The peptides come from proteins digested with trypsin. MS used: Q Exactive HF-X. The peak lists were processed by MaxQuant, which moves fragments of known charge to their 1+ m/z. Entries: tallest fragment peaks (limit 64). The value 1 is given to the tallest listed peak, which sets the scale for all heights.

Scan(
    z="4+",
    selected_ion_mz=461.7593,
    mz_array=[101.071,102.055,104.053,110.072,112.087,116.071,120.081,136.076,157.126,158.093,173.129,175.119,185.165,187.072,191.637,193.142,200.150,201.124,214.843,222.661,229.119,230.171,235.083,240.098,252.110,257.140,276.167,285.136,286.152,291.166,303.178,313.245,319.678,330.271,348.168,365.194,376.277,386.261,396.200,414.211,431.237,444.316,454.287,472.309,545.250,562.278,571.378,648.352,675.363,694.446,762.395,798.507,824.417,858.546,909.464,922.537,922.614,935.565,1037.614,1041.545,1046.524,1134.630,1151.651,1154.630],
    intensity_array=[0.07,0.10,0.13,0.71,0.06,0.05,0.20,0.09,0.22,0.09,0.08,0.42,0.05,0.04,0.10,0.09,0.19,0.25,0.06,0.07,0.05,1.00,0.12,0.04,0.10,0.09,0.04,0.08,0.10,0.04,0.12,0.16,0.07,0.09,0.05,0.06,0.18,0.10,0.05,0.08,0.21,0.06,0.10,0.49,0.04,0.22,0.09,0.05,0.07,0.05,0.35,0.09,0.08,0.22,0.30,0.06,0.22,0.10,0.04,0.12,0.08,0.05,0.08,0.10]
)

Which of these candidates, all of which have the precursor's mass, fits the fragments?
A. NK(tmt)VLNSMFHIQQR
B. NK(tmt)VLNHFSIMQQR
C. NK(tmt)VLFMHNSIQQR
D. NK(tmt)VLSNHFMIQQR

The answer is B, NK(tmt)VLNHFSIMQQR. Matching b and y ions: 7 for A, 12 for B, 5 for C and 6 for D.

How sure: 0.99
Annotation: 230.171 = whole tag | 110.072 = immonium H | 472.309 = b2 | 175.119 = y1 | 762.395 = y6 | 909.464 = y7 | 201.124 = internal-SI | 562.278 = y4 | 431.237 = y3 | 120.081 = immonium F | 104.053 = immonium M | 303.178 = y2 | 935.565 = b6 | 252.110 = internal-NH | 286.152 = y2-NH3 | 257.140 = internal-HF-CO | 798.507 = b5 | 158.093 = y1-NH3 | 571.378 = b3 | 285.136 = internal-HF | 173.129 = internal-SI-CO | 1046.524 = y8 | 1151.651 = b8-H2O | 414.211 = y3-NH3 | 675.363 = y5 | 101.071 = immonium Q | 112.087 = immonium R-NH3 | 365.194 = internal-LNH | 444.316 = a2 | 545.250 = y4-NH3